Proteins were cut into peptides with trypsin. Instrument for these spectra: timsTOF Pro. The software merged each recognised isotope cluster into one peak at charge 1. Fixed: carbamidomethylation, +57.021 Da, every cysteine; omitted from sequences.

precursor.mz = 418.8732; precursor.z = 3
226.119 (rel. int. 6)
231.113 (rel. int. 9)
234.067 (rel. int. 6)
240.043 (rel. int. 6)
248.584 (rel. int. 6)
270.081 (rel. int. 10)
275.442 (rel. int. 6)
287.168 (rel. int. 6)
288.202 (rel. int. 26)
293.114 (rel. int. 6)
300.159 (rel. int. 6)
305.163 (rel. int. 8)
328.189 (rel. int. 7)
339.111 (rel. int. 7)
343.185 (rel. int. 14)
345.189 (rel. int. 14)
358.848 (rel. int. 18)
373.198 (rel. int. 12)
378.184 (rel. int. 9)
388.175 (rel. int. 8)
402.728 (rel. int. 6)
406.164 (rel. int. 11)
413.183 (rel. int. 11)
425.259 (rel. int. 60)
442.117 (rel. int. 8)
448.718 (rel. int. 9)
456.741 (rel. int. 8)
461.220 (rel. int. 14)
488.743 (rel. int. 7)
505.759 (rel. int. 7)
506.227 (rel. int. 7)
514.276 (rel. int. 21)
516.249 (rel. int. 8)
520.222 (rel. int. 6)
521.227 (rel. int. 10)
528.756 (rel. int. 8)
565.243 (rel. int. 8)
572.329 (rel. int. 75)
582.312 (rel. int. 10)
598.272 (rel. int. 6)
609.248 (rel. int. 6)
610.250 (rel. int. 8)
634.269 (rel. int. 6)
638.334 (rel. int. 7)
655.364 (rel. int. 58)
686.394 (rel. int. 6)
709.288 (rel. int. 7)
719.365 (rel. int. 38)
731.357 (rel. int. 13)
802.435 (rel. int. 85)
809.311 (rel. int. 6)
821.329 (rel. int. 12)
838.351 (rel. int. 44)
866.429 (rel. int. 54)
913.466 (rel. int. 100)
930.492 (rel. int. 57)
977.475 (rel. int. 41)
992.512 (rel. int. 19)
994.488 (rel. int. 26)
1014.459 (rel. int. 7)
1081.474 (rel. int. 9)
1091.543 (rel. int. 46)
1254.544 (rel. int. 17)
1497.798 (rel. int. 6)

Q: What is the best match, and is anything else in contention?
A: YPQFM(+15.99)FHLR - 99%

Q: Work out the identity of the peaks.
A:
288.202 y(2)
425.259 y(3)
520.222 internal-PQFM(+15.99)
572.329 y(4)
655.364 y(5)-CH4SO
719.365 y(5)
802.435 y(6)-CH4SO
866.429 y(6)
930.492 y(7)-CH4SO
994.488 y(7)
1091.543 y(8)